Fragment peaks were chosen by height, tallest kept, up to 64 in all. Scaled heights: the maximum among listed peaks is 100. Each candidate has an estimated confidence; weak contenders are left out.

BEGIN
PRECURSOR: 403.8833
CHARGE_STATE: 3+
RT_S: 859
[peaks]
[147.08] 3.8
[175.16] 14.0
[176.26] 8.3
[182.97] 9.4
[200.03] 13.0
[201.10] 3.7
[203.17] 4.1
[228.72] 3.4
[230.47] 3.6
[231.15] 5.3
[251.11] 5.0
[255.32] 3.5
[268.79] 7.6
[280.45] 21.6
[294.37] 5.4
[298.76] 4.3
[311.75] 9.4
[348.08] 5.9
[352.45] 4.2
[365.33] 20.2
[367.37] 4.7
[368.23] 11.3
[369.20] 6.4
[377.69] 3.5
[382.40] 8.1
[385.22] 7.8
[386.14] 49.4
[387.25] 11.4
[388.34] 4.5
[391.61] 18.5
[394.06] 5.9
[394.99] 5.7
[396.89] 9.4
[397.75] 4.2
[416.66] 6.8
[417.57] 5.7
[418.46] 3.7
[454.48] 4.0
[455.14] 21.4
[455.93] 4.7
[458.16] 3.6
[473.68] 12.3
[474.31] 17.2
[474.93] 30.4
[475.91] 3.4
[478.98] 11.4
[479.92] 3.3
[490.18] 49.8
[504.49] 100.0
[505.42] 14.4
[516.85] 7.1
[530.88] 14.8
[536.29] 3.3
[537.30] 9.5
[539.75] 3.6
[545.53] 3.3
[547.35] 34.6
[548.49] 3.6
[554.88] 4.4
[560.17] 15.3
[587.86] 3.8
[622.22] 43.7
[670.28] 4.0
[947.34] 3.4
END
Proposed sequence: TEM[Oxidation]PLPQHIK (confidence 99%)
Mods: oxidation on M3; Molecular formula: C53H88N14O16S; Monoisotopic mass: 1208.6223 Da; Precursor mass error: +4.7 ppm; Intensity explained: 23%; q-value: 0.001; From protein: CTP synthase (pyrG, A0A2T5IF39); Residues: 213-222; Taxon: Trichococcus patagoniensis; Precursor neutral mass: 1208.628 Da; Order not fixed by the main ion series: P6-Q7, H8-I9
What each peak is:
ion	m/z
y1	147.08
y3	396.89
y5	622.22
y5(2+)	311.75
y6(2+)	368.23
y7(2+)	416.66
y8(2+)	490.18
y9(2+)	554.88
b4	474.93
b4 isotope	475.91

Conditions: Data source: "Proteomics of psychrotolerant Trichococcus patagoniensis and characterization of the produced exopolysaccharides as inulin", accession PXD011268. Sample: Trichococcus patagoniensis. Recorded for this sample: strain: DSM 18806T; material: cells; treatment: growth at 0 °C; extract: French press lysate, in-gel tryptic digest; fraction: gel slice b. Proteins were cut into peptides with trypsin. Fragmentation was carried out by CID, with LTQ Orbitrap as the instrument. Fragment masses are of low resolution, good to about 0.5 m/z.